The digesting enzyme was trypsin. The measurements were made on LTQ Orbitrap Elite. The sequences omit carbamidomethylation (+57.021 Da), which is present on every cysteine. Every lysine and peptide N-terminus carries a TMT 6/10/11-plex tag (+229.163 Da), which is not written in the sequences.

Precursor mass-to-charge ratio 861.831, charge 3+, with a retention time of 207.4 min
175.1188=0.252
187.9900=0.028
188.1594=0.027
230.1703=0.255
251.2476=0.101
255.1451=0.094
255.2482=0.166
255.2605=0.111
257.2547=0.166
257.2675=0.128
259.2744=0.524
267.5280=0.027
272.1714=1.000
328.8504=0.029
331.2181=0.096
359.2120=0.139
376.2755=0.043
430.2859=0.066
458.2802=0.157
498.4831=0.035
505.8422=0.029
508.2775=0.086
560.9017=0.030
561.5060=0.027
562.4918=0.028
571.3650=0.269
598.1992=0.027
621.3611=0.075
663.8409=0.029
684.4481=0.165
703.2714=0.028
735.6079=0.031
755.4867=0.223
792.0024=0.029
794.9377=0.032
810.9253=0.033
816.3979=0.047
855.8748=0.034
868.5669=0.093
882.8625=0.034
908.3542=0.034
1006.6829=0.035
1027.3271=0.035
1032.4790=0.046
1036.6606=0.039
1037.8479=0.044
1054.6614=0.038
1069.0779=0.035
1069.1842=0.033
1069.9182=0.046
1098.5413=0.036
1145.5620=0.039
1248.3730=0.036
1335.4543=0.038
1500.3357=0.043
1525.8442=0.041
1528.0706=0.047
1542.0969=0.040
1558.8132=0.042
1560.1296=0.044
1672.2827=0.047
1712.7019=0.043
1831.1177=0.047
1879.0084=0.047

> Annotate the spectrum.
175.1188 (y1), 230.1703 (intact tag), 255.1451 (y2-NH3), 272.1714 (y2), 331.2181 (a1), 359.2120 (b1), 430.2859 (a2), 458.2802 (b2), 571.3650 (b3), 684.4481 (b4), 755.4867 (b5), 868.5669 (b6), 1036.6606 (b8-H2O), 1054.6614 (b8)

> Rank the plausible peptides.
EVLLALVSLLSENKDNDPR, probability 0.99